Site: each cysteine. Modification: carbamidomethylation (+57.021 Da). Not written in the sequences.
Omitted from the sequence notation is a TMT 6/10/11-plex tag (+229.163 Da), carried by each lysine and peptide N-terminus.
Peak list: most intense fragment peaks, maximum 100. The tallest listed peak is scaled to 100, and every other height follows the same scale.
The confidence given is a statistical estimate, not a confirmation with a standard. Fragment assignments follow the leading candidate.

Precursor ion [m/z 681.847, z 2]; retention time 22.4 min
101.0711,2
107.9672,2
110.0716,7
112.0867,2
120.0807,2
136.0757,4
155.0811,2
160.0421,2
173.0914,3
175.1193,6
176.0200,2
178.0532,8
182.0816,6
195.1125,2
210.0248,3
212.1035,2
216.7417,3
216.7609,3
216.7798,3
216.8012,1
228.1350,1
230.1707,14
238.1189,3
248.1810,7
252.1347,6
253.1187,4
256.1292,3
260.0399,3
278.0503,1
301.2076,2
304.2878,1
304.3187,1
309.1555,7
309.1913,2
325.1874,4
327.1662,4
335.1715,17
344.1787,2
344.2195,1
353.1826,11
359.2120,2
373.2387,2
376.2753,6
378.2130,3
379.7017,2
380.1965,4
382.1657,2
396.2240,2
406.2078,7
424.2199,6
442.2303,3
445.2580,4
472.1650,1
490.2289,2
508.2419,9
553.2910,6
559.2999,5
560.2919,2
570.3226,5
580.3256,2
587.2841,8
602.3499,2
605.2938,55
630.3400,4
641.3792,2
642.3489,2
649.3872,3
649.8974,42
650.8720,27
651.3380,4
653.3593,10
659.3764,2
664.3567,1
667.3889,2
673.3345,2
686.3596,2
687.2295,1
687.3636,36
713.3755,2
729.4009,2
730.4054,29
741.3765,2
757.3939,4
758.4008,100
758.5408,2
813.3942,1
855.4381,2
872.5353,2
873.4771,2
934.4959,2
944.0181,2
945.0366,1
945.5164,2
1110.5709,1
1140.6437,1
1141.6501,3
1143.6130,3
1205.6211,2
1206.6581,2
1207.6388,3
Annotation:
- 182.0816: y1+
- 253.1187: y2+
- 508.2419: y5+
- 605.2938: y6+
- 344.2195: b1+
- 445.2580: b2+
- 559.2999: b3+
- 630.3400: b4+
- 687.3636: b5+
- 758.4008: b6+
- 1110.5709: b10+
- 490.2289: y5-H2O+
- 587.2841: y6-H2O+
- 741.3765: b6-NH3+
- 934.4959: b8-H2O+
- 602.3499: a4+
- 730.4054: a6+
- 673.3345: prec-NH3++
- 155.0811: internal-PG
- 173.0914: internal-TA
- 195.1125: internal-PP
- 238.1189: internal-PGT-H2O
- 252.1347: internal-PPG
- 256.1292: internal-PGT
- 327.1662: internal-PGTA
- 353.1826: internal-PPGT
- 424.2199: internal-PPGTA
- 136.0757: Y immonium
- 230.1707: cleaved tag
Plausible peptides:
* NTNAGAPPGTAY | very strong
Modifications: only the fixed ones
Theoretical neutral mass: 1361.6778 Da
Explained intensity: 54%
Protein: 2-oxoglutarate dehydrogenase complex component E1 (Ogdh, Q5XI78)
Measured neutral mass: 1361.679 Da
Termini: one end was not made by the enzyme
Order not fixed by the main ion series: P8-T10

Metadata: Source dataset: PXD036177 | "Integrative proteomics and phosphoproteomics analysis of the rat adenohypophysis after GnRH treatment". The sample was sourced from Rattus norvegicus. The sample: material: adenohypophysis; multiplexed conditions: negative control and GnRH (gonadorelin) treated. Proteins were cut into peptides with trypsin. Instrument and fragmentation method: Q Exactive HF, HCD.